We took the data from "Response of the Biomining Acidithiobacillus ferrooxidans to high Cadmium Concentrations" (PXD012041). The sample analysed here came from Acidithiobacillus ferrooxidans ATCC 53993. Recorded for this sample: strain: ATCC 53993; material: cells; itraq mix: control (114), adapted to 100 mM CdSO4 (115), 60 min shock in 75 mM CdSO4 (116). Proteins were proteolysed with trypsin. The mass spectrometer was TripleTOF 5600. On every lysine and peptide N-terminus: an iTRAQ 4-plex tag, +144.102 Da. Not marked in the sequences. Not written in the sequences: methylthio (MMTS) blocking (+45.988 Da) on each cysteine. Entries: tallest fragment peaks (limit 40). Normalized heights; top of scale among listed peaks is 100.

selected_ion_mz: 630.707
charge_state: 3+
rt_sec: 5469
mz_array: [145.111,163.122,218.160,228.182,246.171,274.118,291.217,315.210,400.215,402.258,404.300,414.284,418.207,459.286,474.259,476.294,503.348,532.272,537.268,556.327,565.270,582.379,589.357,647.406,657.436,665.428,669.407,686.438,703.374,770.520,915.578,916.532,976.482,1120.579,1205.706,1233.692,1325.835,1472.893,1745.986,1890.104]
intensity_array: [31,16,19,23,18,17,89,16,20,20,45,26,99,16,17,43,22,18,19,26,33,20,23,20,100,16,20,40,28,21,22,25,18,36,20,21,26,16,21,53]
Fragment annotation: {"y1 +K": 291.217, "y2 +L": 404.300, "y5 +PGV": 657.436, "y6 +L": 770.520, "y10": 1325.835, "y11 +F": 1472.893, "b3 +TGD": 418.207, "b4 +F": 565.270, "b8": 1120.579, "b9 +L": 1233.692, "a1": 218.160, "prec": 1890.104, "int. PGEKL": 669.407}
Candidate: TGDFPGEKLPGVLK, 90%
Chemical formula: C79[13C]9H144N19[15N]3O23; Share of listed intensity explained: 49%; Backbone bonds with an ion: 6 of 13; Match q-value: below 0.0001; Neutral mass: 1889.099 Da; Stretches of unproven order: T1-D3, P5-K8, P10-V12